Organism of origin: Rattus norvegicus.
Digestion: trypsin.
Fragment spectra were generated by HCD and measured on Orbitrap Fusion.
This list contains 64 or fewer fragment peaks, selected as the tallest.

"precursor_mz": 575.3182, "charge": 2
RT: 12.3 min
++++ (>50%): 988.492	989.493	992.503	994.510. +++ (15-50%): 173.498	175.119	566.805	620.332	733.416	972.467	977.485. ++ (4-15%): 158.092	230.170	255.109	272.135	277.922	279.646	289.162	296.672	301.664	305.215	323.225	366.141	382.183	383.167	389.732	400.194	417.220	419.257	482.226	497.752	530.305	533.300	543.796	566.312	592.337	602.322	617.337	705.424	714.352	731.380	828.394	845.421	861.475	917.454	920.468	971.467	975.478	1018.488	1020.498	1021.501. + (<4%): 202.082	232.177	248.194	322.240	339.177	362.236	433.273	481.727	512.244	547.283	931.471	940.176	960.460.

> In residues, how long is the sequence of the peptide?
Length: 7 residues.

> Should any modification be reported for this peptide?
Yes, it carries a TMTpro tag on the N-terminus.

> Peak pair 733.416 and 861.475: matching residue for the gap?
Here the gap is 128.059, a match for glutamine (Q) with its residue mass of 128.059.

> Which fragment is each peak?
{"175.119": "y1", "289.162": "y2", "417.220": "y3", "530.305": "y4", "617.337": "y5", "731.380": "y6", "419.257": "b1", "533.300": "b2", "620.332": "b3", "733.416": "b4", "861.475": "b5", "158.092": "y1-NH3", "272.135": "y2-NH3", "400.194": "y3-NH3", "714.352": "y6-NH3", "602.322": "b3-H2O", "592.337": "a3", "705.424": "a4", "566.312": "p-H2O^2", "566.805": "p-NH3^2", "305.215": "intact tag"}

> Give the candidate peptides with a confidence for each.
1) (+304.21)-NNSIQNR 99%